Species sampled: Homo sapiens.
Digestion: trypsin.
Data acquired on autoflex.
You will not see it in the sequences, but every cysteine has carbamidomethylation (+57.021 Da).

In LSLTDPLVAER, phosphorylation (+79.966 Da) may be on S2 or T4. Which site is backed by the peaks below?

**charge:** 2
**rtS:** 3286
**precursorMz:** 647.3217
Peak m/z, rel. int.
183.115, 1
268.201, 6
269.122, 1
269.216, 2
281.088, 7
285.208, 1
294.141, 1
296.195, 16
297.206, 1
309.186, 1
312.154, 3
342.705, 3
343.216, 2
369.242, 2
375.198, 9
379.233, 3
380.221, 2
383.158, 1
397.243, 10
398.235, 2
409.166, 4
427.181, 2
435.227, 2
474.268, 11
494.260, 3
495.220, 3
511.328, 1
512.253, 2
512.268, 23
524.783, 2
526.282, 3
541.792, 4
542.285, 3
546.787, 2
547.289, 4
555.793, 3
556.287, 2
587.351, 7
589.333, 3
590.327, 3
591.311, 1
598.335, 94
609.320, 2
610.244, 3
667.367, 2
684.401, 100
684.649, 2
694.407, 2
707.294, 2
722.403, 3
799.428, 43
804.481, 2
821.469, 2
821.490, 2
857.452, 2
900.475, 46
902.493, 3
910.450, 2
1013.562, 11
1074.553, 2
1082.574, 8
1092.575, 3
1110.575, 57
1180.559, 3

ion(s): b2 at 281.088, y8 at 900.475 and y9 at 1013.562 | fits: S2 | does not fit: T4. The modification is located at S2, i.e. LS[Phospho]LTDPLVAER.

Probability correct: 0.99
Annotation:
- 183.115: b2-H3PO4
- 281.088: b2
- 296.195: b3-H3PO4
- 342.705: y6++
- 375.198: y3
- 397.243: b4-H3PO4
- 474.268: y4
- 495.220: b4
- 512.268: b5-H3PO4
- 541.792: y10-H3PO4++
- 587.351: y5
- 598.335: p-H3PO4++
- 609.320: b6-H3PO4
- 610.244: b5
- 667.367: y6-NH3
- 684.401: y6
- 707.294: b6
- 722.403: b7-H3PO4
- 799.428: y7
- 821.469: b8-H3PO4
- 900.475: y8
- 1013.562: y9
- 1082.574: y10-H3PO4
- 1180.559: y10